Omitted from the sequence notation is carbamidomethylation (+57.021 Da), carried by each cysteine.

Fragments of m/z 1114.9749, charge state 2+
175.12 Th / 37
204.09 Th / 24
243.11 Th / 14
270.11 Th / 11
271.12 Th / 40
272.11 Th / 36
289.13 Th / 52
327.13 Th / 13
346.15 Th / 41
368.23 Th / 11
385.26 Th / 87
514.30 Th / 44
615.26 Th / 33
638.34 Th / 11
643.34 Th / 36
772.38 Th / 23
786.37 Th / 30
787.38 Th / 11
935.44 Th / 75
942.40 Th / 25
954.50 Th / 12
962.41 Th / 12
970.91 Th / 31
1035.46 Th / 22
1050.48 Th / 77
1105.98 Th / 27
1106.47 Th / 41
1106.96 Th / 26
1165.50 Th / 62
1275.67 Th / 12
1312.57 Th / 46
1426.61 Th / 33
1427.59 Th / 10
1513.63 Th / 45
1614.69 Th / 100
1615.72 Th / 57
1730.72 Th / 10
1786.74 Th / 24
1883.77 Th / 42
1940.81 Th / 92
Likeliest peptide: CKGPGDTSNFDDYEEEPLR
Confidence: 99%
Could also be: n/a
Calculated mass: 2227.9328 Da
Backbone bonds with an ion: 15 of 18
Source protein: cAMP-dependent protein kinase (DPMN_091467, A0A9D4R011)
Position in protein: 321-339
Measured neutral mass: 2227.935 Da
Order not shown by the fragments: C1-K2, G5-D6, P17-L18
Annotation:
ion	m/z
y1	175.12
y3	385.26
y4	514.30
y5	643.34
y6	772.38
y7	935.44
y8	1050.48
y9	1165.50
y10	1312.57
y11	1426.61
y12	1513.63
y13	1614.69
y15	1786.74
y16	1883.77
y16(2+)	942.40
y17	1940.81
y17(2+)	970.91
b2	289.13
b3	346.15
b6	615.26
y3-17	368.23
b2-18	271.12
b2-17	272.11
p-18(2+)	1105.98
PGD internal	270.11
GPGD internal	327.13
p-18(2+) M+1	1106.47

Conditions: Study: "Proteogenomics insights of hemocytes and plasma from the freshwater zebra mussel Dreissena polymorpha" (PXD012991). The sample derives from Dreissena polymorpha. Proteins were cut into peptides with trypsin. The peptides were measured on Q Exactive.